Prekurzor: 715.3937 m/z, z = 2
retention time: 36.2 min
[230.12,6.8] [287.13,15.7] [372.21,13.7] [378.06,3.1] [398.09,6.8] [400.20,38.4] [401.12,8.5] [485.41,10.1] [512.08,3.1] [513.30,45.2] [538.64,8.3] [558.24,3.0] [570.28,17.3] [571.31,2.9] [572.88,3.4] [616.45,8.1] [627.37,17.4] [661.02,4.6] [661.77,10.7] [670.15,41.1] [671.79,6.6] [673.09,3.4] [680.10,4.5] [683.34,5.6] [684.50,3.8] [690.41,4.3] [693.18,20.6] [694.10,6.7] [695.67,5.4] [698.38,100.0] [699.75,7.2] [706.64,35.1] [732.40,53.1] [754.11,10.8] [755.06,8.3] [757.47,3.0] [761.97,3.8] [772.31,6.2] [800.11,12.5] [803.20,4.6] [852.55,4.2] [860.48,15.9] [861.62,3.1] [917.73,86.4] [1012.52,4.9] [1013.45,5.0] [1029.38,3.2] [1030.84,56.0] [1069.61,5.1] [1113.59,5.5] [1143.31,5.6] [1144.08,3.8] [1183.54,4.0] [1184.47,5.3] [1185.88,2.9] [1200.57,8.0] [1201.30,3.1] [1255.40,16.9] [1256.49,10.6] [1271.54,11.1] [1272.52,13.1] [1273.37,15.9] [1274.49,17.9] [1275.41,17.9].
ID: (tmt)-GLLGGAPGC(cam)TAAR
Probability correct: 99%
Mods: a TMT 6/10/11-plex tag on the N-terminus and carbamidomethylation on C9 | Precursor mass error: +1.3 ppm | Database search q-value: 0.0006 | Protein: Dendrin (Ddn, Q80TS7) | Organism: Mus musculus
Matched peaks:
| m/z | ion |
|---|---|
| 732.40 | y7 |
| 803.20 | y8 |
| 860.48 | y9 |
| 917.73 | y10 |
| 1030.84 | y11 |
| 287.13 | b1 |
| 400.20 | b2 |
| 513.30 | b3 |
| 570.28 | b4 |
| 627.37 | b5 |
| 698.38 | b6 |
| 852.55 | b8 |
| 1113.59 | b10 |
| 1184.47 | b11 |
| 1255.40 | b12 |
| 1013.45 | y11-NH3 |
| 372.21 | a2 |
| 485.41 | a3 |
| 706.64 | precursor-H2O^2 |
| 401.12 | b2 isotope |
| 571.31 | b4 isotope |
| 861.62 | y9 isotope |
| 1256.49 | b12 isotope |

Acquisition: Organisms in this study: Homo sapiens and Mus musculus. Enzymatic digestion was performed using trypsin. For these spectra the fragmentation method was CID. Fragments were measured at unit resolution, so match them within 0.5 m/z.